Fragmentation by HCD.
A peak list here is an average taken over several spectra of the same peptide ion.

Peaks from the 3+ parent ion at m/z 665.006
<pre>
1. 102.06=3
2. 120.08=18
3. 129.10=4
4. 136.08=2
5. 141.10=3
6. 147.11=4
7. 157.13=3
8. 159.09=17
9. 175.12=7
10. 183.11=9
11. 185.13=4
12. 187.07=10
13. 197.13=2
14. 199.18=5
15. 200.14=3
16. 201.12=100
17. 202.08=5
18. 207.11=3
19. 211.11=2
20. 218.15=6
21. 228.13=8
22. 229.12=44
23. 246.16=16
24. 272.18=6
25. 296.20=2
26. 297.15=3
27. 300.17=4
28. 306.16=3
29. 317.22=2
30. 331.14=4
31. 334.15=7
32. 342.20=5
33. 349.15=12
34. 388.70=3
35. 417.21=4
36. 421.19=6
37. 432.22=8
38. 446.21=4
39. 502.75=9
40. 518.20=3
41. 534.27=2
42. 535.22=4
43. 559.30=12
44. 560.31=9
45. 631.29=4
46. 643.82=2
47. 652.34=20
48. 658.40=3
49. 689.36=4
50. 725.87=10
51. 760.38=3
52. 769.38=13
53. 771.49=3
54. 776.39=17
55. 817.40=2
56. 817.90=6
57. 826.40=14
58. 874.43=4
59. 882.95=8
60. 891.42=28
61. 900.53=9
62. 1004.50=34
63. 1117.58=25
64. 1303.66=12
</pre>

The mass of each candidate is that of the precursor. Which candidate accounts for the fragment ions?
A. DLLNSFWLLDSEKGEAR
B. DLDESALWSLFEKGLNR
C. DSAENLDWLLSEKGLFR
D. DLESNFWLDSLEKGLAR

Option A: DLLNSFWLLDSEKGEAR. Count the b and y ions that match: 22 for A, 3 for B, 1 for C and 6 for D.

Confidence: 0.99
Fragment matches:
| m/z | ion |
|---|---|
| 102.06 | imm(E) |
| 120.08 | imm(F) |
| 159.09 | imm(W) |
| 175.12 | y1 |
| 187.07 | GE internal |
| 200.14 | LN-CO internal |
| 201.12 | a2 |
| 202.08 | NS internal |
| 211.11 | b2-H2O |
| 228.13 | LN internal |
| 229.12 | b2 |
| 246.16 | y2 |
| 272.18 | WL-CO internal |
| 300.17 | WL internal |
| 306.16 | FW-CO internal |
| 331.14 | NSF-H2O internal |
| 334.15 | FW internal |
| 342.20 | b3 |
| 349.15 | NSF internal |
| 388.70 | y7 2+ |
| 421.19 | SFW internal |
| 432.22 | y4 |
| 446.21 | y8 2+ |
| 502.75 | y9 2+ |
| 534.27 | SFWL internal |
| 535.22 | NSFW internal |
| 559.30 | y10 2+ |
| 560.31 | y5 |
| 643.82 | y11-NH3 2+ |
| 652.34 | y11 2+ |
| 689.36 | y6 |
| 725.87 | y12 2+ |
| 760.38 | y13-H2O 2+ |
| 769.38 | y13 2+ |
| 776.39 | y7 |
| 817.40 | y14-H2O 2+ |
| 817.90 | y14-NH3 2+ |
| 826.40 | y14 2+ |
| 874.43 | b15 2+ |
| 882.95 | y15 2+ |
| 891.42 | y8 |
| 1004.50 | y9 |
| 1117.58 | y10 |
| 1303.66 | y11 |